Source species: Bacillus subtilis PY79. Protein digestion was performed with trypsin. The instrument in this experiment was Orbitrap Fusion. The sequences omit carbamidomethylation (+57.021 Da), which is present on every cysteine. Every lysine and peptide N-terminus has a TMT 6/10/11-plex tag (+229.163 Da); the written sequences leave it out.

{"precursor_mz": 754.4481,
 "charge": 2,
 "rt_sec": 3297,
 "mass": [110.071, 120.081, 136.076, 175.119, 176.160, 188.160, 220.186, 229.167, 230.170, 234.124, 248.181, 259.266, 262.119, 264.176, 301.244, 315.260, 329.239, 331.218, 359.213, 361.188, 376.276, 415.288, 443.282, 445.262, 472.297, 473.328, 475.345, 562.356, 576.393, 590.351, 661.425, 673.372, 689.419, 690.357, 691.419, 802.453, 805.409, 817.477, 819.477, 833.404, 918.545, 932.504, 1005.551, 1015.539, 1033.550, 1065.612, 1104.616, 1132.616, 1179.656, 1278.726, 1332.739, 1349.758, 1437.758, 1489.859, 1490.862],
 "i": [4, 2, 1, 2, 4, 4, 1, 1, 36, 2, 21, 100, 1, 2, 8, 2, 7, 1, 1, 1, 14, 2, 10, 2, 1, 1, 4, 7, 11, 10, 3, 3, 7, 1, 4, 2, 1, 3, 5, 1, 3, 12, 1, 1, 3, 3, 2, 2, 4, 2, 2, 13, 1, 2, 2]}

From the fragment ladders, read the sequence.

Given a precursor m/z of 754.4481 and a charge of 2+, the neutral mass equals 1506.882 Da.

From a start of water plus a proton (19.018), the y ions read from the C-terminal end:
y1 376.276: +357.258 = K(+229.16)
y2 475.345: +99.069 = V
y3 576.393: +101.048 = T
y4 691.419: +115.026 = D
y5 819.477: +128.058 = Q
y6 918.545: +99.068 = V
y7 1065.612: +147.067 = F
y8 1179.656: +114.044 = N
What is left from the last y ion to MH+: 328.23 = V with the terminal +229.16

Reading from the N-terminal end, the b series starts at a proton (1.007):
b1 329.239: +328.232 = V with the terminal +229.16
b2 443.282: +114.043 = N
b3 590.351: +147.069 = F
b4 689.419: +99.068 = V
b5 817.477: +128.058 = Q
b6 932.504: +115.027 = D
b7 1033.550: +101.046 = T
b8 1132.616: +99.066 = V
From the final b ion to the whole peptide (MH+ minus water): 357.26 = K(+229.16)

We match the spectrum to VNFVQDTVK, calculated mass 1506.881 Da.

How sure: 99%
Fragment assignments: 376.276 y1, 475.345 y2, 576.393 y3, 691.419 y4, 819.477 y5, 918.545 y6, 1065.612 y7, 1179.656 y8, 329.239 b1, 443.282 b2, 590.351 b3, 689.419 b4, 817.477 b5, 932.504 b6, 1033.550 b7, 1132.616 b8, 802.453 y5-17, 1015.539 b7-18, 301.244 a1, 415.288 a2, 562.356 a3, 661.425 a4, 1005.551 a7, 361.188 internal NFV, 120.081 imm(F), 230.170 whole tag